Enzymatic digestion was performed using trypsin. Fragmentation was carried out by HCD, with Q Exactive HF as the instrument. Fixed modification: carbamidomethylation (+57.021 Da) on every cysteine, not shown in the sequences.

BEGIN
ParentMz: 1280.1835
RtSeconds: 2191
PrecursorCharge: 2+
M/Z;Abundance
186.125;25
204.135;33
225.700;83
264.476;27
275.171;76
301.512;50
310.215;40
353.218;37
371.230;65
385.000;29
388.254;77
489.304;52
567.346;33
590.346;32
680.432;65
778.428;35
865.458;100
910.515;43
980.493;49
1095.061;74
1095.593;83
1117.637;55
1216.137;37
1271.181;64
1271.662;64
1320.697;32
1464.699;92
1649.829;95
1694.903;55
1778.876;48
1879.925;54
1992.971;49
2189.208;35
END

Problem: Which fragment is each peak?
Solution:
ion	m/z
y2	204.135
y3	275.171
y4	388.254
y5	489.304
y6	590.346
y8	778.428
y9	865.458
y10	980.493
y15	1464.699
y17	1649.829
y18	1778.876
y19	1879.925
y20	1992.971
y22++	1095.061
y24++	1216.137
b3	371.230
b5	567.346
b6	680.432
b8	910.515
b16	1694.903
b3-H2O	353.218
b13-H2O	1320.697
precursor-H2O++	1271.181
precursor-NH3++	1271.662

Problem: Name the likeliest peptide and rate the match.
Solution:
#1 KIEPVLTEGKGGEQLDSSTTTLAGK, probability 99%

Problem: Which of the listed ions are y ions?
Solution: y2, y3, y4, y5, y6, y8, y9, y10, y15, y17, y18, y19, y20, y22 and y24.

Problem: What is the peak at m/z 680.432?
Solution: The annotation at m/z 680.432 is b6, which stands for the first 6 residues (KIEPVL), charge 1+.

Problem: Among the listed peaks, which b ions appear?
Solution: b3, b5, b6, b8 and b16.

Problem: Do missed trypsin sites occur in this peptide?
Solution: missed=2; after K1 and K10.